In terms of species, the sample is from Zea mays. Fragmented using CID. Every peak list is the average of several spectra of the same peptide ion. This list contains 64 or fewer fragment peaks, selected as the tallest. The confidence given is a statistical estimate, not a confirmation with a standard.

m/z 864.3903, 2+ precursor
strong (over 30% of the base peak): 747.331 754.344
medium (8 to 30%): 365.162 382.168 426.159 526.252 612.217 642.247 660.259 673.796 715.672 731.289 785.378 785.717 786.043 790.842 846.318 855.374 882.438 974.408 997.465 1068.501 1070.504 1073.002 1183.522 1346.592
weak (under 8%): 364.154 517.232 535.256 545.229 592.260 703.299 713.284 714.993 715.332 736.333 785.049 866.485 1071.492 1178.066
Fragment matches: b3-H2O = 364.154 | b3 = 382.168 | int. FYD = 426.159 | a4 = 517.232 | y4 = 526.252 | b4 = 545.229 | y10²⁺ = 592.260 | b5-H2O = 642.247 | b5 = 660.259 | y11²⁺ = 673.796 | a6 = 703.299 | b6-H2O = 713.284 | b6 = 731.289 | y6-H2O = 736.333 | y12²⁺ = 747.331 | y6 = 754.344 | y13²⁺ = 790.842 | b7 = 846.318 | p-H2O²⁺ = 855.374 | y7 = 882.438 | b8 = 974.408 | y8 = 997.465 | y9 = 1068.501 | y10 = 1183.522 | y11 = 1346.592
Proposed sequence: FSFYDADKPMYTSR - 99%
Modifications: none
Chemical formula: C79H110N18O24S
Intensity explained: 77%